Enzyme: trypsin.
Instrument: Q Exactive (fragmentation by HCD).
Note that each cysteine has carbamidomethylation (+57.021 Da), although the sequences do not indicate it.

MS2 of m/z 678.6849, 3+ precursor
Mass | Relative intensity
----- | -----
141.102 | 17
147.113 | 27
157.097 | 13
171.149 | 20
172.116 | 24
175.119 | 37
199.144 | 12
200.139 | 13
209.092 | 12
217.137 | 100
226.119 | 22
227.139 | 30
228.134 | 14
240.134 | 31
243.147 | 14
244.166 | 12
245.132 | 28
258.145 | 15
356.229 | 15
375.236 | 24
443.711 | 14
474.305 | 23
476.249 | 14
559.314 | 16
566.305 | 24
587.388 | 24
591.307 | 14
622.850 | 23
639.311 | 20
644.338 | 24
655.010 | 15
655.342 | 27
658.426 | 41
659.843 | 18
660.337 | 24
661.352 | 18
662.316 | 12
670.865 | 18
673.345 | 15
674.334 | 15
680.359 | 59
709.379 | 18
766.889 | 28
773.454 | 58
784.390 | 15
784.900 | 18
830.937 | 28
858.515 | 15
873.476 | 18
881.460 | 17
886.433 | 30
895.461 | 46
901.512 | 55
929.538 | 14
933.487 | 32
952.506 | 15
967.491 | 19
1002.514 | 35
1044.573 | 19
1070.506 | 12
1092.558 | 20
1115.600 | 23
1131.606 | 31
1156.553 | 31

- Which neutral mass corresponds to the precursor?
  With 1.00728 as the proton mass, (m/z − 1.00728) × 3 = 2033.033 Da.

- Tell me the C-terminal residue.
  Residue: arginine (R).

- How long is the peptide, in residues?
  17 residues.

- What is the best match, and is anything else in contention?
  MLEKDVCEKQDALVSLR (99%)

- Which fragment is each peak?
  y1 +R at 175.119; y3 +SL at 375.236; y4 +V at 474.305; y5 +L at 587.388; y6 +A at 658.426; y7 +D at 773.454; y8 +Q at 901.512; y11^2+ +CEK at 659.843; y12^2+ +V at 709.379; y13^2+ +D at 766.889; y14^2+ +K at 830.937; y15^2+ +E at 895.461; b2 +ML at 245.132; a2 at 217.137

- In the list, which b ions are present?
  b2.

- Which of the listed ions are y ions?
  y1, y3, y4, y5, y6, y7, y8, y11, y12, y13, y14 and y15.

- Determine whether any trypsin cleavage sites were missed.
  The enzyme failed to cut after K4 and K9, giving a count of 2.

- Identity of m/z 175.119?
  Assignment for m/z 175.119: y1, i.e. the last residue (R), charge 1+.